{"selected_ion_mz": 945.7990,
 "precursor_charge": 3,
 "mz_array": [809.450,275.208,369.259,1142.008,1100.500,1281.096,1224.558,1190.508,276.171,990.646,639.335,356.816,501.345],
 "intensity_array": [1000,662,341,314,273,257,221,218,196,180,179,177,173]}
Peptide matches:
- LVRPEVDVMC[Carbamidomethyl]TAFH[Carbamidomethyl]DNEETFLKK	0.15
- LVRPEVDVMC[Carbamidomethyl]TAFHDNE[Carbamidomethyl]ETFLKK	0.05
- LVRPEVDVMC[Carbamidomethyl]TAFHDNEE[Carbamidomethyl]TFLKK	0.05
- LVRPEVDVMC[Carbamidomethyl]TAFHD[Carbamidomethyl]NEETFLKK	0.05
- another sequence or form	0.70
These differ only in where the modification sits.
Explained peaks, assuming the first: 275.21 y2, 369.26 b3, 809.45 b7, 1100.50 b18 2+, 1224.56 b20 2+, 1281.10 b21 2+, 1142.01 b19-H2O 2+

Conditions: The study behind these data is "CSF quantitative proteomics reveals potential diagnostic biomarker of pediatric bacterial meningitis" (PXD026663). Material from Homo sapiens was analysed. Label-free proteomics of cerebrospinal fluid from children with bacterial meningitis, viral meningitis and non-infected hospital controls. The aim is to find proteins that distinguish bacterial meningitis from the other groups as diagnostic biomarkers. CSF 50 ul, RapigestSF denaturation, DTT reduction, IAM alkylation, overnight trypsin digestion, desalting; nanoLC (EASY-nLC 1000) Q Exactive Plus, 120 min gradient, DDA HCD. Experimental condition: material: cerebrospinal fluid. Proteolysis: trypsin. Peaks come from MaxQuant's processed lists, in which most multiply charged fragments are given as 1+.